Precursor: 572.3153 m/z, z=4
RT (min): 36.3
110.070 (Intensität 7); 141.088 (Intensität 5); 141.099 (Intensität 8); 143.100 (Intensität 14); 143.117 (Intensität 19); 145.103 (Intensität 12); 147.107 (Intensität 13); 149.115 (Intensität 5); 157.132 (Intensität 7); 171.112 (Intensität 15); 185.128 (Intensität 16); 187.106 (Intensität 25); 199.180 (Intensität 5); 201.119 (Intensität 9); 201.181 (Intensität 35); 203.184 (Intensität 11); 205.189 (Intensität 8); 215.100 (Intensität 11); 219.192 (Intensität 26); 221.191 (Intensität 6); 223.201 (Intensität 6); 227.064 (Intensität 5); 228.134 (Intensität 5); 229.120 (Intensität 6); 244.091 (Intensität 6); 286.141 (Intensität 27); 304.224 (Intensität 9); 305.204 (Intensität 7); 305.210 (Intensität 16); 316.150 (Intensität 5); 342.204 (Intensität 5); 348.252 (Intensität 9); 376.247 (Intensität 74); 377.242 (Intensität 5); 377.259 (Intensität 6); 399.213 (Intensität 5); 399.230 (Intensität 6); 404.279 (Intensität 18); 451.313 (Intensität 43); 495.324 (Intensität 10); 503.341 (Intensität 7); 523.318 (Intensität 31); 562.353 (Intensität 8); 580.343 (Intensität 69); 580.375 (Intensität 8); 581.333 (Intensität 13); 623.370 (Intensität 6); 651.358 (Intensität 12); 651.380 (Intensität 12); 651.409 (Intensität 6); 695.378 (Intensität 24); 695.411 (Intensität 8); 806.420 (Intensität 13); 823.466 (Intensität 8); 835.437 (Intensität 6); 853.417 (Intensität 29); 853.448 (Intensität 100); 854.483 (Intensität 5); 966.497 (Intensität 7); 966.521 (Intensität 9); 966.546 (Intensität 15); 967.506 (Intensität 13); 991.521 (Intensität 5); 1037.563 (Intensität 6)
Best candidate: [iTRAQ8plex]-AFGASDIIAVDVQDEK[iTRAQ8plex]
Probability: 0.99
Formula: C87[13C]14H164N24[15N]2O33 | Calculated monoisotopic mass: 2285.2365 Da | Precursor error: -1.9 ppm | Share of listed intensity explained: 54% | Bond coverage: 8 of 15 | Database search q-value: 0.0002 | Order not fixed by the main ion series: S5-D6, I8-Q13, D14-E15
Peak annotations: int(AV-CO) 143.12; int(IA-CO) 157.13; int(AV) 171.11; int(IA) 185.13; int(VQ) 228.13; int(DI) 229.12; int(QD) 244.09; int(AVD) 286.14; int(SDI) 316.15; int(DII) 342.20; a(1)+ 348.25; b(1)+ 376.25; y(1)+ 451.31; a(2)+ 495.32; b(2)+ 523.32; y(2)-H2O+ 562.35; b(3)+ 580.34; b(4)+ 651.38; y(3)+ 695.38; y(4)-NH3+ 806.42; b(6)-H2O+ 835.44; b(6)+ 853.45; b(7)+ 966.52

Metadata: The sample was taken from Arachis hypogaea. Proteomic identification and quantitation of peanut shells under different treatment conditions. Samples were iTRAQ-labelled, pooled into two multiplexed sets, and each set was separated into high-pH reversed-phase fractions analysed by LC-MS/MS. Conditions of this sample: run type: fraction series; material: shell; extract: high-pH reversed-phase peptide fraction; itraq channels: mixed treatment conditions. Peptides were generated by digestion with trypsin. Recorded on TripleTOF 5600.